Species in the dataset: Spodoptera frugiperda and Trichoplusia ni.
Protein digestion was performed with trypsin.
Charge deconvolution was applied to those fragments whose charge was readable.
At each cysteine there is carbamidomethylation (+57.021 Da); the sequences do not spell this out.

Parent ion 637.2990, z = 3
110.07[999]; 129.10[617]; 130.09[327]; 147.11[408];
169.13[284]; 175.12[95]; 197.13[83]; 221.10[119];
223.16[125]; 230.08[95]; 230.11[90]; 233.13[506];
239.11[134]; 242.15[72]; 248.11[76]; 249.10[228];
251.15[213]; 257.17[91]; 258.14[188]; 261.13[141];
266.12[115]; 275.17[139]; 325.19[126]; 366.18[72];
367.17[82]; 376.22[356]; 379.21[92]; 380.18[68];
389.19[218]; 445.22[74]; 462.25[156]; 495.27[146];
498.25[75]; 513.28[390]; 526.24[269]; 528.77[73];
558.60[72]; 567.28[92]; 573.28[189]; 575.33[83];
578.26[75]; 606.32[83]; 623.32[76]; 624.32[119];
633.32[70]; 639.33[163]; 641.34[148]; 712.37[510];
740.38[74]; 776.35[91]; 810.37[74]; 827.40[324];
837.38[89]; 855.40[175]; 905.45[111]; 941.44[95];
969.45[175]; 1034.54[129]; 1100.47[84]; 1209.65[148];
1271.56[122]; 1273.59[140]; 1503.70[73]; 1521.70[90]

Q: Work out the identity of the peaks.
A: 147.11 [y1] | 275.17 [y2] | 376.22 [y3] | 513.28 [y4] | 641.34 [y5] | 712.37 [y6] | 827.40 [y7] | 941.44 [y8] | 1271.56 [y11] | 1521.70 [y13] | 261.13 [b2] | 389.19 [b3] | 526.24 [b4] | 639.33 [b5] | 740.38 [b6] | 855.40 [b7] | 969.45 [b8] | 129.10 [y1-18] | 130.09 [y1-17] | 258.14 [y2-17] | 495.27 [y4-18] | 623.32 [y5-18] | 624.32 [y5-17] | 810.37 [y7-17] | 1503.70 [y13-18] | 197.13 [b2-64] | 325.19 [b3-64] | 462.25 [b4-64] | 575.33 [b5-64] | 837.38 [b7-18] | 905.45 [b8-64] | 233.13 [a2] | 498.25 [a4] | 221.10 [HT-18 internal] | 223.16 [HL-28 internal] | 230.08 [DN internal] | 230.11 [TQ internal] | 239.11 [HT internal] | 242.15 [LQ internal] | 251.15 [HL internal] | 266.12 [QH internal] | 367.17 [QHT internal] | 379.21 [LQH internal] | 110.07 [imm H]

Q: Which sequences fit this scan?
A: M[Oxidation]LQHLTDNNDAQHTQK
Match probability: 99%

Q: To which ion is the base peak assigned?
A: At m/z 110.07: imm H, corresponding to the immonium ion of histidine.

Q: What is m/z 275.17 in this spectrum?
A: The ion y2 accounts for m/z 275.17: the last 2 residues (QK), charge 1+.